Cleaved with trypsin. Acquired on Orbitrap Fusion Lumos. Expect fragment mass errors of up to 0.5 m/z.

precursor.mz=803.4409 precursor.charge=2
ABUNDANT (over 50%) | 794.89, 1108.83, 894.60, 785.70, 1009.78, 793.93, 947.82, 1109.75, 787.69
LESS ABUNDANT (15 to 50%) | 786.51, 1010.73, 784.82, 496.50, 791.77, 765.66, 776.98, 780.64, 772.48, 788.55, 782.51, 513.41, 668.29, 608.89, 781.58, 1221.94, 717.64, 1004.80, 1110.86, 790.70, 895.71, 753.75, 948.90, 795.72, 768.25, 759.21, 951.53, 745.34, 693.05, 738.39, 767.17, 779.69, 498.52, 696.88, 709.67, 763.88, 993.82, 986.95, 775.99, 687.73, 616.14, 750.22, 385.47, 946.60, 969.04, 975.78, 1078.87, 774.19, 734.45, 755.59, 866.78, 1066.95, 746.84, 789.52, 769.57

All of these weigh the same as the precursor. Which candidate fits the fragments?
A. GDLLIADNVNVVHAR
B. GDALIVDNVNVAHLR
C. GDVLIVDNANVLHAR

Choice C (GDVLIVDNANVLHAR). Totals of matched b and y ions: 2 for A, 4 for B and 12 for C.

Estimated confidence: 0.99
Matched peaks:
794.89,p-H2O++
1108.83,y10
894.60,y8
1009.78,y9
1109.75,y10 M+1
1010.73,y9 M+1
496.50,y4
780.64,y7
668.29,y12++
1221.94,y11
717.64,y13++
895.71,y8 M+1
498.52,b5
709.67,y6
993.82,b10-H2O
385.47,b4